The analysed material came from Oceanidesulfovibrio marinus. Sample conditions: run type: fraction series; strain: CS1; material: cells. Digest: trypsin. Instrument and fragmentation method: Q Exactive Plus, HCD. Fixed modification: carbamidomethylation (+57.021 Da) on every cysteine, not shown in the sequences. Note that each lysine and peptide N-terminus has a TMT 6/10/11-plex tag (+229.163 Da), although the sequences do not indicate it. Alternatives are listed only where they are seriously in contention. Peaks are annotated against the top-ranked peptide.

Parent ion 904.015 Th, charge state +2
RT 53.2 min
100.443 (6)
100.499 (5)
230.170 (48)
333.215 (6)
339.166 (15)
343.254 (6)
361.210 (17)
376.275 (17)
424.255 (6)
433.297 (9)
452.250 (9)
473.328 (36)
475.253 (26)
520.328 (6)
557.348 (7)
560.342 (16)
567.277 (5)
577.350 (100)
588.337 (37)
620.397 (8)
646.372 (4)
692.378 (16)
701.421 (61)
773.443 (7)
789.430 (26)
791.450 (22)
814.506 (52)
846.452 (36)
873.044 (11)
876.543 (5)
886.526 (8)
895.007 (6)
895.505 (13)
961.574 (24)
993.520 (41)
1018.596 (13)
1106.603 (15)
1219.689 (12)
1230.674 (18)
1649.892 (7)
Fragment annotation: 376.28 y1, 433.30 y2, 520.33 y3, 577.35 y4, 692.38 y5, 789.43 y6, 846.45 y7, 993.52 y8, 1106.60 y9, 1219.69 y10, 361.21 b1, 475.25 b2, 588.34 b3, 701.42 b4, 814.51 b5, 961.57 b6, 1018.60 b7, 1230.67 b9, 333.22 a1, 560.34 a3, 895.01 prec-H2O^2, 895.51 prec-NH3^2, 230.17 cleaved tag
Candidates: {"MNILIFGPN[+0.9840]GSGK": "99%"}
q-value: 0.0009 | Protein: Adenylate kinase (adk, A0A6P1ZIH6) | Species: Oceanidesulfovibrio marinus